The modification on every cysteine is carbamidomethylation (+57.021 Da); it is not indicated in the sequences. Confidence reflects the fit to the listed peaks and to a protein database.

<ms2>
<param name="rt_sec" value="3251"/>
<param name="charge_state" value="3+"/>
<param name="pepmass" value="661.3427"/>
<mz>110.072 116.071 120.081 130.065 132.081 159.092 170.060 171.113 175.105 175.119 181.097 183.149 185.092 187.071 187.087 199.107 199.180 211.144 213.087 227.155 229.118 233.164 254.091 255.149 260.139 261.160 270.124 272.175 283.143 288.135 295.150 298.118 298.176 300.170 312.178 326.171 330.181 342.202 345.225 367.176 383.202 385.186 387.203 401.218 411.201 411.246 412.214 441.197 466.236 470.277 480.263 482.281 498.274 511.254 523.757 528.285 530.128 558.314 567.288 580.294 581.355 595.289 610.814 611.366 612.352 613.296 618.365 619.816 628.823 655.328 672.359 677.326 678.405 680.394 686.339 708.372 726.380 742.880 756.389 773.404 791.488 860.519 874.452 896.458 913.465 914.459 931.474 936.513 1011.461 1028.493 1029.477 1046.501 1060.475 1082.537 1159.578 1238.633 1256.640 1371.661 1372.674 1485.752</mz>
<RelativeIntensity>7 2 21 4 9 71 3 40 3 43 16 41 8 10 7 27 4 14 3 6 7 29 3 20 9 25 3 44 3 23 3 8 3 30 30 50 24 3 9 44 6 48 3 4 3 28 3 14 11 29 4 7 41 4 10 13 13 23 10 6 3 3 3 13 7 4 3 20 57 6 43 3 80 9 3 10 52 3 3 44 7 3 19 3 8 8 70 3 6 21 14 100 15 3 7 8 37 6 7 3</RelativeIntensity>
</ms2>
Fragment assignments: 175.12 -> y1; 312.18 -> y2; 411.25 -> y3; 558.31 -> y4; 672.36 -> y5; 773.40 -> y6; 387.20 -> y6^2; 874.45 -> y7; 931.47 -> y8; 466.24 -> y8^2; 1046.50 -> y9; 523.76 -> y9^2; 1159.58 -> y10; 580.29 -> y10^2; 1256.64 -> y11; 628.82 -> y11^2; 1371.66 -> y12; 686.34 -> y12^2; 742.88 -> y13^2; 199.11 -> b2; 385.19 -> b3; 498.27 -> b4; 726.38 -> b6; 936.51 -> b8; 295.15 -> y2-17; 756.39 -> y6-17; 913.47 -> y8-18; 914.46 -> y8-17; 1028.49 -> y9-18; 1029.48 -> y9-17; 1238.63 -> y11-18; 619.82 -> y11-18^2; 677.33 -> y12-18^2; 181.10 -> b2-18; 367.18 -> b3-18; 480.26 -> b4-18; 708.37 -> b6-18; 171.11 -> a2; 470.28 -> a4; 655.33 -> prec-18^3; 183.15 -> internal PI-28; 185.09 -> internal DP-28; 211.14 -> internal PI; 213.09 -> internal DP; 229.12 -> internal ID; 260.14 -> internal TW-28; 270.12 -> internal TW-18; 272.18 -> internal WI-28; 288.14 -> internal TW; 300.17 -> internal WI; 326.17 -> internal IDP; 342.20 -> internal IID; 401.22 -> internal TWI; 441.20 -> internal DPID; 528.29 -> internal WIID; 110.07 -> immonium H; 120.08 -> immonium F; 159.09 -> immonium W; 1372.67 -> y12 isotope
Sequence: PTWIIDPIDGTTNFVHR (99%)
Modifications: none | Molecular formula: C91H136N24O26 | Calculated monoisotopic mass: 1981.0058 Da | Error: +0.3 ppm | Bond coverage: 15 of 16 | Precursor neutral mass: 1981.006 Da

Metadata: The sample under study is from Homo sapiens. MS/MS fragmentation: HCD.